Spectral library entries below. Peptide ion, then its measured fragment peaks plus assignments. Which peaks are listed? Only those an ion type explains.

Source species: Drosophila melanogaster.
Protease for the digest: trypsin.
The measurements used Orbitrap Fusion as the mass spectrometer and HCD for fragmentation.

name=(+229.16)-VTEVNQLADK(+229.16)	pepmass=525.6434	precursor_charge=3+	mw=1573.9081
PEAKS
> 214.12   6 "int(VN)"
> 230.17   25 "cleaved tag"
> 243.11   7 "int(NQ)"
> 301.24   5 "a1"
> 329.24   14 "b1"
> 329.70   2 "y4-NH3++"
> 376.28   55 "y1"
> 393.24   2 "y5-H2O++"
> 412.28   5 "b2-H2O"
> 430.29   14 "b2"
> 450.75   8 "y6-NH3++"
> 473.29   2 "y2-H2O"
> 491.30   48 "y2"
> 531.34   11 "a3"
> 541.32   4 "b3-H2O"
> 544.33   3 "y3-H2O"
> 559.33   100 "b3"
> 562.34   95 "y3"
> 630.41   8 "a4"
> 640.39   8 "b4-H2O"
> 658.40   52 "b4"
> 675.43   22 "y4"
> 744.45   4 "a5"
> 754.43   1 "b5-H2O"
> 755.41   1 "b5-NH3"
> 772.44   30 "b5"
> 786.46   3 "y5-NH3"
> 803.49   1 "y5"
> 872.51   5 "a6"
> 883.48   7 "b6-NH3"
> 900.50   16 "b6"
//
Certainty: confident, 99%

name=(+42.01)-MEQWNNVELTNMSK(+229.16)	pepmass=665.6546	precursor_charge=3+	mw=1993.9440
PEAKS
> 146.06   14 "a1"
> 159.09   33 "immonium W"
> 174.06   18 "b1"
> 230.17   94 "cleaved tag"
> 303.10   12 "b2"
> 376.28   88 "y1"
> 431.16   8 "b3"
> 463.31   100 "y2"
> 594.35   38 "y3"
> 691.36   10 "y4-NH3"
> 708.39   34 "y4"
> 792.41   9 "y5-NH3"
> 809.44   28 "y5"
> 922.52   11 "y6"
> 1051.57   11 "y7"
//
Certainty: confident, 99%

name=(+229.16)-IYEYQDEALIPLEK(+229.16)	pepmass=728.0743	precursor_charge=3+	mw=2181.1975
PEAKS
> 136.08   16 "immonium Y"
> 183.15   12 "int(IP-CO)"
> 201.09   2 "int(EA)"
> 211.14   5 "int(IP)"
> 217.08   3 "int(DE-CO)"
> 227.07   4 "int(DE-H2O)"
> 230.17   25 "cleaved tag"
> 243.13   2 "int(LE)"
> 244.09   8 "int(QD)"
> 245.08   14 "int(DE)"
> 292.13   4 "int(YQ)"
> 315.26   4 "a1"
> 316.11   4 "int(DEA)"
> 343.25   11 "b1"
> 355.12   2 "int(QDE-H2O)"
> 358.23   10 "y4++"
> 373.13   2 "int(QDE)"
> 376.28   27 "y1"
> 407.16   6 "int(YQD)"
> 487.31   3 "y2-H2O"
> 505.32   32 "y2"
> 607.37   3 "a3"
> 618.40   19 "y3"
> 635.36   50 "b3"
> 697.45   2 "y4-H2O"
> 715.46   100 "y4"
> 770.43   3 "a4"
> 780.41   3 "b4-H2O"
> 798.42   30 "b4"
> 828.54   6 "y5"
> 898.49   3 "a5"
> 926.48   21 "b5"
> 1041.51   23 "b6"
> 1142.56   3 "a7"
> 1170.55   18 "b7"
> 1213.59   2 "a8"
> 1214.60   3 "a8 iso1"
> 1241.59   21 "b8"
> 1242.59   24 "b8 iso1"
> 1354.67   5 "b9"
> 1355.68   7 "b9 iso1"
//
Certainty: confident, 99%